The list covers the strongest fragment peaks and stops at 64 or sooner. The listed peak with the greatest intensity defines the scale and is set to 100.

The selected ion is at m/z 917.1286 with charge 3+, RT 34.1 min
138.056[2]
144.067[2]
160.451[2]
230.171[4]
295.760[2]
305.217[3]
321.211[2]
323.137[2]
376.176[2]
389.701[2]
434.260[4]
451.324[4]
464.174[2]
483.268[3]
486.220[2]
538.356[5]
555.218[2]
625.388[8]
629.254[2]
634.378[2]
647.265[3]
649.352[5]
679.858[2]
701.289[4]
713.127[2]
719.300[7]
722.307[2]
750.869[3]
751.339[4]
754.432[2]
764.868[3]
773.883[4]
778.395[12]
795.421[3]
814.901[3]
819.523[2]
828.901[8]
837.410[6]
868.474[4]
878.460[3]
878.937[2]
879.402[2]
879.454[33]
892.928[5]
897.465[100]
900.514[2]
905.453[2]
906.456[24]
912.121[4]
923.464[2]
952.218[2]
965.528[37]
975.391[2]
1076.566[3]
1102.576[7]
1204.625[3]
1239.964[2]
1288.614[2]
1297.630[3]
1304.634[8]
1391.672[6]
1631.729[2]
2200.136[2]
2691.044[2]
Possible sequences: {"[TMTpro]-ESQEQPVSDSHQQPNESSK[TMTpro]": "99%"}
PTMs: a TMTpro tag on the N-terminus and a TMTpro tag on K19
Chemical formula: C101[13C]14H183N29[15N]4O44
Precursor mass error: +7.0 ppm
Bond coverage: 15 of 18
From protein: SPARC-like protein 1 (Sparcl1, P70663)
Taxon: Mus musculus
Matched peaks: intact tag at 305.217, b1 at 434.260, y1 at 451.324, y6^2 at 483.268, int. PVSDS at 486.220, y2 at 538.356, y3 at 625.388, b3 at 649.352, y9^2 at 679.858, y4 at 754.432, b11^2 at 764.868, b4 at 778.395, b12^2 at 828.901, y5 at 868.474, a5 at 878.460, b13^2 at 892.928, b5 at 906.456, y6 at 965.528, y7-NH3 at 1076.566, b7 at 1102.576, y8-NH3 at 1204.625, b9 at 1304.634, b10 at 1391.672

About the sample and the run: The biological source of the sample is Mus musculus. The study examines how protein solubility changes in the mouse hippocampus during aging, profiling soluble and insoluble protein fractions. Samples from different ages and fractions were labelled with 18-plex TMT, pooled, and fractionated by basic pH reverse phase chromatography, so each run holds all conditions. Sample details: run type: fraction series; material: hippocampus; fraction: 15. Protease used: trypsin. Instrument = Orbitrap Exploris 480; fragmentation = HCD.